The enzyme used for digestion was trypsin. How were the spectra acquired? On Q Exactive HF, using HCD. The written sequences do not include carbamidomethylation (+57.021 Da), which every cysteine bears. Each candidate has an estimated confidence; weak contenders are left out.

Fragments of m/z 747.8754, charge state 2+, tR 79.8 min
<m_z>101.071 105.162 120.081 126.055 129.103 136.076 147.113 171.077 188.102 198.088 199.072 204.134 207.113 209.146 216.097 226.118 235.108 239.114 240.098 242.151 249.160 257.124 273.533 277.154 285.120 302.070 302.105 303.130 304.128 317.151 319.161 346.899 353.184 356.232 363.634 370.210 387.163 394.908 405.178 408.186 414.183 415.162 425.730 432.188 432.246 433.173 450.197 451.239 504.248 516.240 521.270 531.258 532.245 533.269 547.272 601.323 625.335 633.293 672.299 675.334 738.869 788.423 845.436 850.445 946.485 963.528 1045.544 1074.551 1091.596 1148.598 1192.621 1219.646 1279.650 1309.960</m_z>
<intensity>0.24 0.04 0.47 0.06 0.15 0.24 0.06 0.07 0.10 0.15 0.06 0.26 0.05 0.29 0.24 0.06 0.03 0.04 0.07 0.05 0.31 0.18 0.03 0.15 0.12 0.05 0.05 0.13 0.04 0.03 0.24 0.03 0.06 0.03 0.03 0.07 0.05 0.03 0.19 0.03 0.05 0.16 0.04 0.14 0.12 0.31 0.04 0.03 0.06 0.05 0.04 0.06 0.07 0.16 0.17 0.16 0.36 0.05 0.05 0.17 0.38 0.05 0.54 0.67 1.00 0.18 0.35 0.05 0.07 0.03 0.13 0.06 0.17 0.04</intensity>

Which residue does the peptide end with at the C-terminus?
Lysine [K].

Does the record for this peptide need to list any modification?
No, there is none to report.

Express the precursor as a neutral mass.
1493.736 Da, the result of (m/z minus 1.00728) times 2.

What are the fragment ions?
147.11 [y1]; 204.13 [y2]; 319.16 [y3]; 432.25 [y4]; 547.27 [y5]; 675.33 [y6]; 788.42 [y7]; 845.44 [y8]; 946.49 [y9]; 1045.54 [y10]; 1192.62 [y11]; 1279.65 [y12]; 216.10 [b2]; 303.13 [b3]; 450.20 [b4]; 129.10 [y1-H2O]; 198.09 [b2-H2O]; 199.07 [b2-NH3]; 285.12 [b3-H2O]; 432.19 [b4-H2O]; 433.17 [b4-NH3]; 531.26 [b5-H2O]; 532.25 [b5-NH3]; 633.29 [b6-NH3]; 101.07 [a1]; 188.10 [a2]; 738.87 [prec-H2O²⁺]; 207.11 [internal SF-CO]; 235.11 [internal SF]; 242.15 [internal LQ]; 120.08 [imm(F)]

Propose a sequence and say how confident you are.
#1 QSSFVTGLQDIDGK	0.99
Probable second peptide in the scan: YIQQLPQPFYAK (2+, m/z 748.40): 277.15 [b2]; 533.27 [b4]; 625.34 [y5]; 850.45 [y7]; 963.53 [y8]; 1091.60 [y9]; 1219.65 [y10]